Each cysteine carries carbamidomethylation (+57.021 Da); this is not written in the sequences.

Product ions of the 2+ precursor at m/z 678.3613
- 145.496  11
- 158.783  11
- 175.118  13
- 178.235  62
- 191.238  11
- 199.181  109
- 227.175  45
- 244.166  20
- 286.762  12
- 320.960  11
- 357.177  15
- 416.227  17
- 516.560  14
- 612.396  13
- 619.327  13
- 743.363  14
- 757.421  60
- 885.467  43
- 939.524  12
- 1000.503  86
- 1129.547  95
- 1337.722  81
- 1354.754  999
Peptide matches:
* LLEDGAGVQQTPK [strong, 90%]
PTMs: none; Formula: C58H98N16O21; Calculated monoisotopic mass: 1354.7092 Da; Error: -0.9 ppm; Bonds covered: 4 of 12; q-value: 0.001; Protein's organism: Trichoplusia ni; Order taken from the database: D4-A6, G7-T11, P12-K13
Labelled peaks: 199.181 -> a2 | 227.175 -> b2 | 244.166 -> y2 | 757.421 -> y7 | 1000.503 -> y10 | 1129.547 -> y11

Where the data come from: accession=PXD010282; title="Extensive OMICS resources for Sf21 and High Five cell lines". Species in the dataset: Spodoptera frugiperda and Trichoplusia ni. The sample: strain: High Five; material: cells; extract: tryptic peptides, high pH reversed-phase prefractionated; method: MaxQuant Andromeda peak list, HCD FTMS. Protease used: trypsin. Note that fragments of known charge are reported as if singly charged.